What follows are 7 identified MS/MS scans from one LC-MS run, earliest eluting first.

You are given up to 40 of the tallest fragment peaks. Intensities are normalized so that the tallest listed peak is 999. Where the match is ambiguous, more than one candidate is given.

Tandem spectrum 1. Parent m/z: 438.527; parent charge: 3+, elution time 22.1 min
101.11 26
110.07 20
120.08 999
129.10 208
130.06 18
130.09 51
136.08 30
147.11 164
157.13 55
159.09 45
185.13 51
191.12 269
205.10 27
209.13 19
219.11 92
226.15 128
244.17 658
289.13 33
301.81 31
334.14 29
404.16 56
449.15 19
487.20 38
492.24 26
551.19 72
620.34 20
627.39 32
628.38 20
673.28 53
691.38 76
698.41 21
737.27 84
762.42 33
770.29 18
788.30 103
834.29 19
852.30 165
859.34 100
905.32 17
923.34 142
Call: FADWM[Oxidation]C[Carbamidomethyl]KDPK
Match probability: 0.90
Chemical formula: C58H84N14O17S2
Fragment matches:
101.11 26 ?
110.07 20 ?
120.08 999 immonium F
129.10 208 y1-H2O
130.06 18 ?
130.09 51 y1-NH3
136.08 30 ?
147.11 164 y1
157.13 55 ?
159.09 45 immonium W
185.13 51 ?
191.12 269 a2
205.10 27 ?
209.13 19 ?
219.11 92 b2
226.15 128 y2-H2O
244.17 658 y2
289.13 33 internal C[Carbamidomethyl]K
301.81 31 ?
334.14 29 b3
404.16 56 internal C[Carbamidomethyl]KD
449.15 19 internal DWM[Oxidation]
487.20 38 ?
492.24 26 ?
551.19 72 internal M[Oxidation]C[Carbamidomethyl]KD
620.34 20 ?
627.39 32 ?
628.38 20 ?
673.28 53 ?
691.38 76 ?
698.41 21 ?
737.27 84 ?
762.42 33 ?
770.29 18 ?
788.30 103 ?
834.29 19 ?
852.30 165 ?
859.34 100 ?
905.32 17 ?
923.34 142 ?

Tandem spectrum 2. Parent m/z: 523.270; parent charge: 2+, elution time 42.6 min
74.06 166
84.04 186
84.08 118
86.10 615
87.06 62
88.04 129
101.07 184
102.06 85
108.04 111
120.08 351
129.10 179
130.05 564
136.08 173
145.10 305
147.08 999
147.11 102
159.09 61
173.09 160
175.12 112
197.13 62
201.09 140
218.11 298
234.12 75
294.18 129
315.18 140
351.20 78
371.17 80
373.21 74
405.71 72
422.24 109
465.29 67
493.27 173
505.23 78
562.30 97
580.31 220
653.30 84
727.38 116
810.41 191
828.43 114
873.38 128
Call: NADVWEIAK
Match probability: 0.90
Chemical formula: C47H72N12O15
Fragment matches:
74.06 166 ?
84.04 186 immonium E-H2O
84.08 118 immonium K-NH3
86.10 615 immonium L/I
87.06 62 a1
88.04 129 immonium D
101.07 184 ?
102.06 85 immonium E
108.04 111 ?
120.08 351 ?
129.10 179 y1-H2O
130.05 564 ?
136.08 173 ?
145.10 305 ?
147.08 999 ?
147.11 102 y1
159.09 61 immonium W
173.09 160 ?
175.12 112 ?
197.13 62 ?
201.09 140 ?
218.11 298 ?
234.12 75 ?
294.18 129 ?
315.18 140 ?
351.20 78 ?
371.17 80 ?
373.21 74 y6²⁺
405.71 72 ?
422.24 109 ?
465.29 67 ?
493.27 173 ?
505.23 78 ?
562.30 97 ?
580.31 220 ?
653.30 84 ?
727.38 116 ?
810.41 191 ?
828.43 114 ?
873.38 128 ?

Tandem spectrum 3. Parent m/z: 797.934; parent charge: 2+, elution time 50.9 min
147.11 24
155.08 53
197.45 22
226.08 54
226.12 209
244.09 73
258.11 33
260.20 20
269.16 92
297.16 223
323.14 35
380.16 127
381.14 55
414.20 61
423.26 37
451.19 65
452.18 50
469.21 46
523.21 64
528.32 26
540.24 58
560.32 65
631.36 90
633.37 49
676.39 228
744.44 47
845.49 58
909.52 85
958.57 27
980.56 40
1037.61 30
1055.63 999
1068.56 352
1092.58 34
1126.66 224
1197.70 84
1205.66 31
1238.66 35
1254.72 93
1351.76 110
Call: ENPGAAPLTIAHYIK
Match probability: 0.99
Chemical formula: C73H115N19O21
Fragment matches:
147.11 24 y1
155.08 53 internal PG
197.45 22 ?
226.08 54 b2-H2O
226.12 209 internal PGA
244.09 73 b2
258.11 33 ?
260.20 20 y2
269.16 92 ?
297.16 223 internal PGAA
323.14 35 b3-H2O
380.16 127 b4-H2O
381.14 55 b4-NH3
414.20 61 ?
423.26 37 y3
451.19 65 b5-H2O
452.18 50 b5-NH3
469.21 46 b5
523.21 64 b6-NH3
528.32 26 y9²⁺
540.24 58 b6
560.32 65 y4
631.36 90 y5
633.37 49 internal PLTIAH
676.39 228 y13²⁺
744.44 47 y6
845.49 58 y7
909.52 85 ?
958.57 27 y8
980.56 40 ?
1037.61 30 y9-H2O
1055.63 999 y9
1068.56 352 ?
1092.58 34 ?
1126.66 224 y10
1197.70 84 y11
1205.66 31 ?
1238.66 35 ?
1254.72 93 y12
1351.76 110 y13

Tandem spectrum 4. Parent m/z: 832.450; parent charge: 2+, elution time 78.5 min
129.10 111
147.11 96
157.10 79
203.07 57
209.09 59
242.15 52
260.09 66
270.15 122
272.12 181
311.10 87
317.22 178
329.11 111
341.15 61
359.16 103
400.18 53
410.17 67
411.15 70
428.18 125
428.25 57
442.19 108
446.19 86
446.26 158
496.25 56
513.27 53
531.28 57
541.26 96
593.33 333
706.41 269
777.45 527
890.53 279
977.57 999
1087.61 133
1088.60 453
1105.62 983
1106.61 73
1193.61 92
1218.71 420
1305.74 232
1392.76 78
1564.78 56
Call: VGDSSIQSLALFEGIK
Match probability: 0.99
Chemical formula: C74H122N18O25
Fragment matches:
129.10 111 a2
147.11 96 y1
157.10 79 b2
203.07 57 internal DS
209.09 59 ?
242.15 52 internal IQ
260.09 66 internal GDS
270.15 122 ?
272.12 181 b3
311.10 87 ?
317.22 178 y3
329.11 111 ?
341.15 61 b4-H2O
359.16 103 b4
400.18 53 ?
410.17 67 ?
411.15 70 ?
428.18 125 b5-H2O
428.25 57 y4-H2O
442.19 108 ?
446.19 86 b5
446.26 158 y4
496.25 56 ?
513.27 53 ?
531.28 57 ?
541.26 96 b6-H2O
593.33 333 y5
706.41 269 y6
777.45 527 y7
890.53 279 y8
977.57 999 y9
1087.61 133 y10-H2O
1088.60 453 y10-NH3
1105.62 983 y10
1106.61 73 ?
1193.61 92 ?
1218.71 420 y11
1305.74 232 y12
1392.76 78 ?
1564.78 56 ?

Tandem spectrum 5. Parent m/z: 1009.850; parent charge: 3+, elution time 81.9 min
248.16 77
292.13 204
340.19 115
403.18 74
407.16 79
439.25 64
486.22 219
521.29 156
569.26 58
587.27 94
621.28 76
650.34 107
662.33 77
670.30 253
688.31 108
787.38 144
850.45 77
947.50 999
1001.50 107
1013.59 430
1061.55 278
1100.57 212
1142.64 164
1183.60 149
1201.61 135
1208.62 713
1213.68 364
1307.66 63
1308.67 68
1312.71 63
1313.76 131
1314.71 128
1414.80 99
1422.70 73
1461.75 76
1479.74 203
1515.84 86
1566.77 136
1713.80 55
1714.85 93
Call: YQGQGKPELVTLFSGDVFNPSLESSVTK
Match probability: 0.99
Chemical formula: C136H211N33O45
Fragment matches:
248.16 77 y2
292.13 204 b2
340.19 115 internal PEL
403.18 74 internal ESSV
407.16 79 internal FSGD
439.25 64 internal PELV
486.22 219 ?
521.29 156 y5
569.26 58 ?
587.27 94 ?
621.28 76 ?
650.34 107 y6
662.33 77 b6
670.30 253 ?
688.31 108 ?
787.38 144 ?
850.45 77 y8
947.50 999 y9
1001.50 107 b9
1013.59 430 ?
1061.55 278 y10
1100.57 212 b10
1142.64 164 ?
1183.60 149 y22²⁺
1201.61 135 b11
1208.62 713 y11
1213.68 364 ?
1307.66 63 ?
1308.67 68 ?
1312.71 63 ?
1313.76 131 ?
1314.71 128 b12
1414.80 99 ?
1422.70 73 y13
1461.75 76 b13
1479.74 203 y14
1515.84 86 ?
1566.77 136 y15
1713.80 55 y16
1714.85 93 ?

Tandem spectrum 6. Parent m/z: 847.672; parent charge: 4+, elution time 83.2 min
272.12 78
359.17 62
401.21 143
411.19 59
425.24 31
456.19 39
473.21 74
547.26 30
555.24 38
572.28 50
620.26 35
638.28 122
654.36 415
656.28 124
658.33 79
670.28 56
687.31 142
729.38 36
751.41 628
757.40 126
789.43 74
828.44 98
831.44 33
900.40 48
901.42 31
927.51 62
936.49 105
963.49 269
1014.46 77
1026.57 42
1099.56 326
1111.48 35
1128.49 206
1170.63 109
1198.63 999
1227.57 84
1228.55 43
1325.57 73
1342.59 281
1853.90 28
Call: GDVVAPLHFYVPPTDGSTPFNNVDPPPGVPER
Match probability: 0.90
Chemical formula: C155H227N39O47
Fragment matches:
272.12 78 b3
359.17 62 internal PFN
401.21 143 y3
411.19 59 internal PPTD
425.24 31 ?
456.19 39 ?
473.21 74 internal PFNN
547.26 30 ?
555.24 38 ?
572.28 50 internal PFNNV
620.26 35 ?
638.28 122 ?
654.36 415 y6
656.28 124 ?
658.33 79 internal PLHFY
670.28 56 ?
687.31 142 internal PFNNVD
729.38 36 ?
751.41 628 y7
757.40 126 internal PLHFYV
789.43 74 b8
828.44 98 ?
831.44 33 y8-NH3
900.40 48 ?
901.42 31 ?
927.51 62 ?
936.49 105 b9
963.49 269 y9
1014.46 77 ?
1026.57 42 ?
1099.56 326 b10
1111.48 35 ?
1128.49 206 ?
1170.63 109 a11
1198.63 999 b11
1227.57 84 ?
1228.55 43 ?
1325.57 73 ?
1342.59 281 ?
1853.90 28 b18

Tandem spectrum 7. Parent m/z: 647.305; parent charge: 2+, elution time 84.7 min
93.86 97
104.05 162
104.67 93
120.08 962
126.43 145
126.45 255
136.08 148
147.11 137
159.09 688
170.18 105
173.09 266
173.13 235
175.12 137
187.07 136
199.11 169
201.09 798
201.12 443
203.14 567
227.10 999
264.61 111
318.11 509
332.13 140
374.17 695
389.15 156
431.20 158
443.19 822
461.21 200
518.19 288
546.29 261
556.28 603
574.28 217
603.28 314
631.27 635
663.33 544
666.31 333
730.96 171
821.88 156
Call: AEMGEIPEFSLA
Match probability: 0.99
Chemical formula: C57H88N12O20S
Fragment matches:
93.86 97 ?
104.05 162 immonium M
104.67 93 ?
120.08 962 immonium F
126.43 145 ?
126.45 255 ?
136.08 148 ?
147.11 137 ?
159.09 688 ?
170.18 105 ?
173.09 266 a2
173.13 235 ?
175.12 137 ?
187.07 136 ?
199.11 169 ?
201.09 798 b2
201.12 443 ?
203.14 567 y2
227.10 999 ?
264.61 111 ?
318.11 509 internal EMG
332.13 140 b3
374.17 695 internal PEF
389.15 156 b4
431.20 158 internal MGEI
443.19 822 ?
461.21 200 internal PEFS
518.19 288 b5
546.29 261 ?
556.28 603 ?
574.28 217 ?
603.28 314 a6
631.27 635 b6
663.33 544 y6
666.31 333 ?
730.96 171 ?
821.88 156 ?

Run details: In terms of species, the sample is from Sordaria macrospora. Sample details: strain: R19027 (wild type); genotype: wild type; genome: PRJNA391581; material: mycelium; time: 7 days; medium: BMM liquid medium; method: trypsin digestion, pH 8. Peptides were generated by digestion with trypsin.